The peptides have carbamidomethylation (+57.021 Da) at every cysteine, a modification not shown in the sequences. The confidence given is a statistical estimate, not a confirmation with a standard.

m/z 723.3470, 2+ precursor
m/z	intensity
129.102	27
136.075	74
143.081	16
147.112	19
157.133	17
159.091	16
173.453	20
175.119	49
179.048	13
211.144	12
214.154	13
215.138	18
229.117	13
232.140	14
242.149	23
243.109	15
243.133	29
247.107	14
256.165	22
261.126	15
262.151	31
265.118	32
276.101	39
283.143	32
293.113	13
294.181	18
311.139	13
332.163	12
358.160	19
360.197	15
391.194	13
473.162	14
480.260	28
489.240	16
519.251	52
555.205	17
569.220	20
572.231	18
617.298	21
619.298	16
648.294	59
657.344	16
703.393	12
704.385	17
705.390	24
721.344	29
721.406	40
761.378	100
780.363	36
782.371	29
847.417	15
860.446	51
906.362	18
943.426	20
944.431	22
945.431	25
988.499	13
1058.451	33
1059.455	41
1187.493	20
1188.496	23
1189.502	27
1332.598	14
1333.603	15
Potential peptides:
* IN(deam)DNQVIEGAESR - 99%
Modifications: deamidation on N2
Chemical formula: C58H96N18O25
Calculated mass: 1444.6794 Da
Precursor error: +0.0 ppm
Species: Escherichia coli
Fragment annotation: 761.378 -> y7, 648.294 -> y6, 519.251 -> y5, 860.446 -> y8, 175.119 -> y1, 262.151 -> y2, 569.220 -> b5-NH3, 1333.603 -> y12 M+1, 473.162 -> int(N(deam)DNQ), 1332.598 -> y12, 391.194 -> y3, 229.117 -> b2, 988.499 -> y9

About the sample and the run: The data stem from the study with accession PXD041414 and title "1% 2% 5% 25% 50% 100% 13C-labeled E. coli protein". Sample organism: Escherichia coli. Sample conditions: material: cells; medium: M9 minimal medium with glucose; extract: TCA-acetone protein extract, FASP tryptic digest; treatment: 13C-glucose labelling; dose: 5% 13C atom abundance. Enzymatic digestion was performed using trypsin. Run on Orbitrap Fusion, fragmented with HCD.